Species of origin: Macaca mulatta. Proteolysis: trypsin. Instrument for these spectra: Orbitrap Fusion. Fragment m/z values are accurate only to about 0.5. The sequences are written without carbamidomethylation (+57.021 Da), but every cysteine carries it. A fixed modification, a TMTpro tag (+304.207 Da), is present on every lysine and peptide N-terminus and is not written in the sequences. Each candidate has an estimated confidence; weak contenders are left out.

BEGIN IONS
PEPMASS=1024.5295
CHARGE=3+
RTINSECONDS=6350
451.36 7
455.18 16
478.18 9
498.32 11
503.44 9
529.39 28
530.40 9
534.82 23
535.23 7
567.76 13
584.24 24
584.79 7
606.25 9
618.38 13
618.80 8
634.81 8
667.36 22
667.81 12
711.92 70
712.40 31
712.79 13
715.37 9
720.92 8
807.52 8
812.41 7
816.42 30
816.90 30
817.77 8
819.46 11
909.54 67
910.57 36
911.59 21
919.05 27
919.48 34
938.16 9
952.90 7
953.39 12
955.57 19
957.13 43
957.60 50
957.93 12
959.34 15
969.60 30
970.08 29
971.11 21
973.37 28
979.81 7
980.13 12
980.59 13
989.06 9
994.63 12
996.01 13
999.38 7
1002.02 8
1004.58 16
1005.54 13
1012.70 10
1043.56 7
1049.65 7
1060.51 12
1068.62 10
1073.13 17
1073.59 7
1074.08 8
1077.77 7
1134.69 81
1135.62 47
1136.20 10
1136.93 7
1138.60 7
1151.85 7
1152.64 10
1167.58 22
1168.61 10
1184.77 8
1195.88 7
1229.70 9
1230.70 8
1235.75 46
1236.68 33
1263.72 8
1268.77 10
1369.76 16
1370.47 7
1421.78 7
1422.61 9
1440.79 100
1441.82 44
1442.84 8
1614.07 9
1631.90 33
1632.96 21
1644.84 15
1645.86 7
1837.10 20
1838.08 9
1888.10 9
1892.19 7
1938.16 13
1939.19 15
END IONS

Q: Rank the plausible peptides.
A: DFCNNLVTTAPLWTPQPPADPGSLR - 99%

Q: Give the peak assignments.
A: y5 = 529.39, y5 13C = 530.40, y12++ = 618.38, y7 = 715.37, y15-H2O++ = 807.52, y8 = 812.41, y15++ = 816.42, y9 = 909.54, y9 13C = 910.57, b13++ = 919.05, y18++ = 953.39, b5 = 955.57, b14++ = 969.60, b6 = 1068.62, b16-H2O++ = 1073.13, y11 = 1134.69, y11 13C = 1135.62, b7 = 1167.58, b7 13C = 1168.61, y12 = 1235.75, y12 13C = 1236.68, b8 = 1268.77, b9 = 1369.76, y13 = 1421.78, b10 = 1440.79, b10 13C = 1441.82, y15 = 1631.90, y15 13C = 1632.96, b13 = 1837.10, b13 13C = 1838.08, b14 = 1938.16, b14 13C = 1939.19

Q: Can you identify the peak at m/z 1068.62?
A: The peak at m/z 1068.62 is the ion b6, which here means the first 6 residues (DFCNNL), charge 1+.

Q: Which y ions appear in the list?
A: y5, y7, y8, y9, y11, y12, y13, y15 and y18.

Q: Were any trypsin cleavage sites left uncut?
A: No.